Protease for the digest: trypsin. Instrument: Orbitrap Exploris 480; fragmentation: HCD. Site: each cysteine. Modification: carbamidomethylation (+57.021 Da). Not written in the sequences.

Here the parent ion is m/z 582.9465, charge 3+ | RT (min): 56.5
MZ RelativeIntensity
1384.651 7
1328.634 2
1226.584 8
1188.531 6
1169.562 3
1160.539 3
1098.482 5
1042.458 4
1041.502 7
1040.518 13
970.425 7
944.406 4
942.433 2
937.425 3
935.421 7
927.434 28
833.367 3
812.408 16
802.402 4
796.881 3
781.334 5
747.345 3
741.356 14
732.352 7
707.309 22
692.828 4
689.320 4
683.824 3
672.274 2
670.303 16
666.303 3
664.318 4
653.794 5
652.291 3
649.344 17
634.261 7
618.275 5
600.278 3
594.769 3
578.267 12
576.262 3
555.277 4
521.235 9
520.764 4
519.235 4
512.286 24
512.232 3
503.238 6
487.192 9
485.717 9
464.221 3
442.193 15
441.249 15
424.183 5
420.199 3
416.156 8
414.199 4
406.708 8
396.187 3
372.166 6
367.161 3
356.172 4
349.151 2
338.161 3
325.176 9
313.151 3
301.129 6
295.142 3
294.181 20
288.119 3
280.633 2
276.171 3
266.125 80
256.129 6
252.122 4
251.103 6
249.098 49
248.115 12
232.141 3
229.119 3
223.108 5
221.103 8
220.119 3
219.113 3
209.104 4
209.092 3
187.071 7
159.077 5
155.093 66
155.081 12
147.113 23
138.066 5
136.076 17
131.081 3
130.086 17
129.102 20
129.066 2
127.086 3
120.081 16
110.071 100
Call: HQPGTGEIDYHAFFK
How sure: secure
Also possible: nothing close
PTMs: none; Formula: C81H111N21O23; Calculated mass: 1745.8162 Da; Mass error: +0.9 ppm; Share of listed intensity explained: 75%; Bond coverage: 13 of 14; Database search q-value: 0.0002; Precursor neutral mass: 1745.818 Da; Residues the ladder does not order: H1-Q2
Marked peaks: 147.113 y_1, 294.181 y_2, 441.249 y_3, 512.286 y_4, 649.344 y_5, 325.176 y_5^2, 812.408 y_6, 406.708 y_6^2, 927.434 y_7, 464.221 y_7^2, 1040.518 y_8, 520.764 y_8^2, 1169.562 y_9, 1226.584 y_10, 664.318 y_11^2, 1384.651 y_12, 692.828 y_12^2, 741.356 y_13^2, 266.125 b_2, 420.199 b_4, 578.267 b_6, 707.309 b_7, 935.421 b_9, 1098.482 b_10, 618.275 b_11^2, 653.794 b_12^2, 129.102 y_1-18, 130.086 y_1-17, 276.171 y_2-18, 683.824 y_12-18^2, 732.352 y_13-18^2, 248.115 b_2-18, 249.098 b_2-17, 503.238 b_5-18, 252.122 b_5-18^2, 280.633 b_6-18^2, 127.086 internal PG-28, 131.081 internal GT-28, 155.081 internal PG, 159.077 internal GT, 187.071 internal GE, 209.104 internal HA, 219.113 internal AF, 229.119 internal ID, 256.129 internal PGT, 288.119 internal TGE, 295.142 internal FF, 301.129 internal YH, 313.151 internal PGTG, 356.172 internal HAF, 372.166 internal YHA, 416.156 internal DYH, 442.193 internal PGTGE, 487.192 internal DYHA, 519.235 internal YHAF, 555.277 internal PGTGEI, 110.071 imm. H, 120.081 imm. F, 136.076 imm. Y